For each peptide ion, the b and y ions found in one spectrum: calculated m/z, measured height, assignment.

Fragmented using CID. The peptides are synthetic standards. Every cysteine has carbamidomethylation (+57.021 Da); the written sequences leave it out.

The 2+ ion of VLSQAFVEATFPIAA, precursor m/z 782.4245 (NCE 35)
300.192	20	b3
371.229	400	y4
428.250	20	b4
499.287	60	b5
518.297	420	y5
619.345	799	y6
646.356	360	b6
690.382	360	y7
745.424	999	b7
819.425	979	y8
874.467	340	b8
918.493	300	y9
945.504	220	b9
1046.552	460	b10
1065.562	80	y10
1136.599	20	y11
1193.620	539	b11
1403.757	100	b13

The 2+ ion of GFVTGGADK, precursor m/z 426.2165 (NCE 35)
147.113	20	y1
205.097	440	b2
262.140	20	y2
304.166	390	b3
324.172	160	y7++
333.177	20	y3
390.198	80	y4
397.706	40	y8++
405.213	310	b4
447.220	390	y5
462.235	30	b5
519.256	30	b6
548.267	959	y6
590.293	30	b7
647.336	999	y7
705.320	40	b8

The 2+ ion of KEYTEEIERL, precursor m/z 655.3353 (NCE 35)
258.145	50	b2
288.203	110	y2
417.246	110	y3
421.208	90	b3
522.256	40	b4
526.767	10	y8++
530.330	280	y4
589.788	460	b9++
591.288	40	y9++
659.372	80	y5
780.341	90	b6
788.415	290	y6
889.463	480	y7
893.425	80	b7
1022.468	90	b8
1052.526	999	y8
1181.568	849	y9

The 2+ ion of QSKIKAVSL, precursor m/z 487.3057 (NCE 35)
219.134	238	y2
293.190	48	b5++
378.242	48	b7++
379.760	95	y7++
389.239	48	y4
421.758	619	b8++
423.276	71	y8++
457.277	48	b4
517.334	119	y5
585.372	999	b5
630.419	119	y6
755.477	71	b7
758.513	71	y7
842.509	143	b8

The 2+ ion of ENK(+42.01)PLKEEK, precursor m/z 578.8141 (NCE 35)
244.093	10	b2
276.155	320	y2
405.198	100	y3
414.198	200	b3
457.271	190	y7++
505.761	50	b8++
511.251	10	b4
514.293	390	y8++
533.293	130	y4
624.335	20	b5
646.377	40	y5
743.430	999	y6
752.430	30	b6
881.473	300	b7
913.535	90	y7
1010.515	150	b8

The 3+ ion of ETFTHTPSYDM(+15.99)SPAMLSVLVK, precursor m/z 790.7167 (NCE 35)
246.181	20	y2
273.186	10	y5++
359.265	60	y3
407.690	10	b7++
451.206	20	b8++
458.334	30	y4
479.214	460	b4
522.810	110	y10++
532.738	10	b9++
545.366	90	y5
590.251	40	b10++
596.327	50	y11++
616.273	40	b5
653.841	90	y12++
658.450	160	y6
663.769	190	b11++
707.285	250	b12++
717.320	70	b6
735.373	100	y13++
755.811	70	b13++
778.889	999	y14++
814.373	20	b7
827.415	50	y15++
856.850	70	b15++
860.527	80	y8
877.939	20	y16++
901.405	60	b8
913.392	50	b16++
946.468	60	y17++
956.908	50	b17++
957.580	639	y9
996.992	30	y18++
1006.442	130	b18++
1044.612	230	y10
1062.984	150	b19++
1064.468	130	b9
1070.526	100	y19++
1112.519	110	b20++
1121.050	20	y20++
1179.495	70	b10
1191.648	40	y11
1306.675	30	y12
1326.531	30	b11
1413.563	80	b12

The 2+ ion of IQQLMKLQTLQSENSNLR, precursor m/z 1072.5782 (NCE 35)
370.208	149	b3
402.246	30	y3
483.293	194	b4
489.278	89	y4
530.773	45	y9++
581.297	30	y10++
599.355	45	b10++
603.321	253	y5
614.333	224	b5
663.384	15	b11++
706.900	30	b12++
732.363	104	y6
742.428	60	b6
765.915	30	y13++
819.396	641	y7
828.443	60	b14++
831.436	134	y14++
855.512	388	b7
871.959	30	b15++
887.978	164	y15++
947.454	447	y8
952.007	119	y16++
983.571	403	b8
985.522	194	b17++
1016.036	104	y17++
1060.538	462	y9
1084.618	60	b9
1161.586	865	y10
1197.702	224	b10
1289.644	745	y11
1325.761	119	b11
1402.729	999	y12
1530.823	477	y13
1541.836	119	b13
1655.879	75	b14
1661.864	224	y14
1742.911	15	b15
1774.948	89	y15
1856.953	45	b16
1903.007	15	y16
1970.038	30	b17

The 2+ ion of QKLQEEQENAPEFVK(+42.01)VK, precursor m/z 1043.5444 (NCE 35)
370.245	40	b3
416.287	240	y3
480.282	50	y8++
498.303	20	b4
515.355	80	y4
627.346	10	b5
662.424	140	y5
756.389	40	b6
786.370	40	b13++
791.466	20	y6
794.896	20	y13++
858.926	60	y14++
884.447	40	b7
888.519	999	y7
915.468	120	y15++
920.957	60	b15++
959.556	260	y8
970.492	170	b16++
979.515	140	y16++
1013.490	100	b8
1073.599	380	y9
1127.533	50	b9
1198.570	170	b10
1202.642	220	y10
1295.623	10	b11
1330.700	170	y11
1424.665	60	b12
1459.743	200	y12
1571.734	40	b13
1588.785	110	y13
1670.802	170	b14
1716.844	30	y14
1829.928	80	y15
1840.908	20	b15

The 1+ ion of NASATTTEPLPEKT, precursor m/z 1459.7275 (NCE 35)
474.256	270	y4
546.252	20	b6
587.340	30	y5
684.393	999	y6
776.342	80	b8
813.435	110	y7
873.395	30	b9
914.483	190	y8
986.479	180	b10
1015.531	180	y9
1116.578	230	y10
1187.615	150	y11
1212.574	90	b12
1274.647	340	y12
1340.669	120	b13
1345.685	130	y13

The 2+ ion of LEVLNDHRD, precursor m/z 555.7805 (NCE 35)
243.134	500	b2
290.146	90	y2
328.641	50	y5++
342.202	310	b3
385.183	110	y6++
427.205	519	y3
434.717	999	y7++
455.286	60	b4
489.262	280	b8++
499.239	170	y8++
542.232	160	y4
569.329	10	b5
656.275	589	y5
684.356	60	b6
769.359	509	y6
821.415	60	b7
868.427	330	y7
997.470	10	y8